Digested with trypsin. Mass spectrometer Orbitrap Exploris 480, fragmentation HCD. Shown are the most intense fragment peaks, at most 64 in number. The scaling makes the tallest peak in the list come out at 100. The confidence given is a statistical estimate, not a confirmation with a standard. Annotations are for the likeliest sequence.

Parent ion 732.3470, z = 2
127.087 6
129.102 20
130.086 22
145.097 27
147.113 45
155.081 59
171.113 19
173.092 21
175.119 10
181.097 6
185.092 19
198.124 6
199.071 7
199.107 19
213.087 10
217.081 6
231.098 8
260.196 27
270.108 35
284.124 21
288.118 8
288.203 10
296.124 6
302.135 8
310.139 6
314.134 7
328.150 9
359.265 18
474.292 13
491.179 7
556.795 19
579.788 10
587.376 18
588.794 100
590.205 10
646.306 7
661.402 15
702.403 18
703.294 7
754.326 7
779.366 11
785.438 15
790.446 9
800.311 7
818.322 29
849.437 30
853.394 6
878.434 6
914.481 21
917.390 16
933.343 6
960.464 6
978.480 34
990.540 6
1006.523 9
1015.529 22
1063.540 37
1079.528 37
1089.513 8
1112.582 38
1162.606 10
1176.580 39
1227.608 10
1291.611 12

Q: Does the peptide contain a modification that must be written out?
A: Yes, specifically oxidation on M7.

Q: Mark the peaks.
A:
129.102 → y1-H2O
130.086 → y1-NH3
145.097 → a2
147.113 → y1
155.081 → b2-H2O
171.113 → int. PT-CO
173.092 → b2
181.097 → int. PT-H2O
185.092 → int. DP-CO
199.071 → int. TD-H2O
199.107 → int. PT
213.087 → int. DP
217.081 → int. TD
231.098 → int. TE
260.196 → y2
270.108 → b3-H2O
288.118 → b3
296.124 → int. TDP-H2O
310.139 → int. PTE-H2O
314.134 → int. TDP
328.150 → int. PTE
359.265 → y3
474.292 → y4
491.179 → int. M(ox)DLD
556.795 → y10-CH4SO++
579.788 → y10-H2O++
587.376 → y5
588.794 → y10++
646.306 → y11++
702.403 → y6
703.294 → int. PTEM(ox)DL
785.438 → y7-CH4SO
849.437 → y7
914.481 → y8-CH4SO
960.464 → y8-H2O
978.480 → y8
1015.529 → y9-CH4SO
1079.528 → y9
1112.582 → y10-CH4SO
1176.580 → y10
1227.608 → y11-CH4SO
1291.611 → y11

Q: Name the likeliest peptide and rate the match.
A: ATDPTEM(ox)DLDVIK 99%

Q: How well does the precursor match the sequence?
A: The error is -4.6 ppm, given a calculated m/z of 732.3503.